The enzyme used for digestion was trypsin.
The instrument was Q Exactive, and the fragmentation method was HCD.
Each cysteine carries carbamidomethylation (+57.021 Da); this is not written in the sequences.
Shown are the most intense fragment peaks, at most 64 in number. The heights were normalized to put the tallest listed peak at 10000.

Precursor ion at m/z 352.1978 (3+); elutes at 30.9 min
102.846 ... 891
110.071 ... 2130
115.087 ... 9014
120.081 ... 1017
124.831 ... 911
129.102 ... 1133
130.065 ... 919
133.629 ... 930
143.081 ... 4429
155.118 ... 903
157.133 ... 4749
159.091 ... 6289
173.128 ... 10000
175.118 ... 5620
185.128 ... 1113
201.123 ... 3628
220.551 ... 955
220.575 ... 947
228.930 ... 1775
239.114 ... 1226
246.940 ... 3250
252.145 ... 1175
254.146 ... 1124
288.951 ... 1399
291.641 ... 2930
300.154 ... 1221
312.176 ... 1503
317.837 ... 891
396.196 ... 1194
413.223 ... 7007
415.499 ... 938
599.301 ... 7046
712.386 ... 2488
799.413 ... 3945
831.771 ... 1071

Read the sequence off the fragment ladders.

The 3+ precursor at m/z 352.1978 corresponds to a neutral mass of 1053.572 Da.

y series from the C-terminal end, starting value H2O + H+ (19.018):
y1 175.118: +156.100 = R
y2 312.176: +137.058 = H
y3 413.223: +101.047 = T
y4 599.301: +186.078 = W
y5 712.386: +113.085 = L/I
y6 799.413: +87.027 = S
Delta mass, final y ion to intact peptide (MH+): 255.17 = perhaps R + V (order unknown)

That gives {255.17}SLWTHR; these steps do not settle the rest. Leu and Ile weigh the same, so both are written L.

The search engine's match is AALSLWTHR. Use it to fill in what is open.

The gap of 255.17 is AAL, calculated 255.158.
Total: 1053.572 Da calculated, 1053.572 Da from the precursor.

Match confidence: confident
Fragment ions: {"Imm-H": 110.071, "a2": 115.087, "b2": 143.081, "internal AL-CO": 157.133, "Imm-W": 159.091, "internal LS-CO": 173.128, "y1": 175.118, "internal AL": 185.128, "internal LS": 201.123, "internal TH": 239.114, "y4-NH3^2": 291.641, "y4^2": 300.154, "y2": 312.176, "y3-NH3": 396.196, "y3": 413.223, "y4": 599.301, "y5": 712.386, "y6": 799.413}